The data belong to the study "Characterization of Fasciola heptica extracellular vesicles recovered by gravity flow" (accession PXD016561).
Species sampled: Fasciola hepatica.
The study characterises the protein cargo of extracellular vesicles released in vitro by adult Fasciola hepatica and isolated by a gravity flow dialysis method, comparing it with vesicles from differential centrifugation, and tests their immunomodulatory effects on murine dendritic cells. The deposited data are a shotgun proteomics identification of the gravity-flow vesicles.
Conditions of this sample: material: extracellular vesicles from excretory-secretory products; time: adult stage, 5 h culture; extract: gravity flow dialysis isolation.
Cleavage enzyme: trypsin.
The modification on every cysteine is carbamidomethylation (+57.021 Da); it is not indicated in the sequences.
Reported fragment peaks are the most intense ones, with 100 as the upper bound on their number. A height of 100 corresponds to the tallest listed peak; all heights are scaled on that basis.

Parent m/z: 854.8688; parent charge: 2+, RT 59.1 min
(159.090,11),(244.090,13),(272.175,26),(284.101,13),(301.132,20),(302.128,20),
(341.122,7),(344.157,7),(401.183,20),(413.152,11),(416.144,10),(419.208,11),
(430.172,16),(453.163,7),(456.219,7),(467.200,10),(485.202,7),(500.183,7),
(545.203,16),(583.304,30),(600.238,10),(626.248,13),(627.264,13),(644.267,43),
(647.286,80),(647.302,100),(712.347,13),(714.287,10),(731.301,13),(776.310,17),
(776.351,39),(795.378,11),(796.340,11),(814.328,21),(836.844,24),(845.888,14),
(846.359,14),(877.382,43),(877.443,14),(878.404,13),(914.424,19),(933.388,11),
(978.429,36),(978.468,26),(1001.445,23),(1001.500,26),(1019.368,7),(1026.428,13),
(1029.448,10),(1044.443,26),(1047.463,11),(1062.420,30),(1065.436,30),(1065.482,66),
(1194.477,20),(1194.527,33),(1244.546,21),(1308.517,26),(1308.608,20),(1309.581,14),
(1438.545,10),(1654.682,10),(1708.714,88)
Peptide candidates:
#1 VDWNESTTEPMM[Oxidation]PR	95%
Modified residues: oxidation on M12
Elemental formula: C71H109N19O26S2
Calculated mass: 1707.7233 Da
Explained intensity: 50%
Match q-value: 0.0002
Protein match: Otoferlin (D915_003628, A0A4E0S279)
Location: 633-646
Species: Fasciola hepatica
Observed mass: 1707.723 Da
Order not fixed by the main ion series: V1-W3, P10-M11, P13-R14
Peak labels: 159.090 [imm(W)], 272.175 [y2], 301.132 [internal WN], 401.183 [b3], 419.208 [y3], 430.172 [internal WNE], 545.203 [internal DWNE], 583.304 [y5-CH4SO], 626.248 [b5-H2O], 644.267 [b5], 647.302 [y5], 712.347 [y6-CH4SO], 714.287 [b6-NH3], 731.301 [b6], 776.351 [y6], 796.340 [y13-H2O 2+], 814.328 [b7-H2O], 846.359 [parent-NH3 2+], 877.382 [y7], 933.388 [b8], 978.429 [y8], 1044.443 [b9-H2O], 1047.463 [y9-H2O], 1062.420 [b9], 1065.482 [y9], 1194.527 [y10]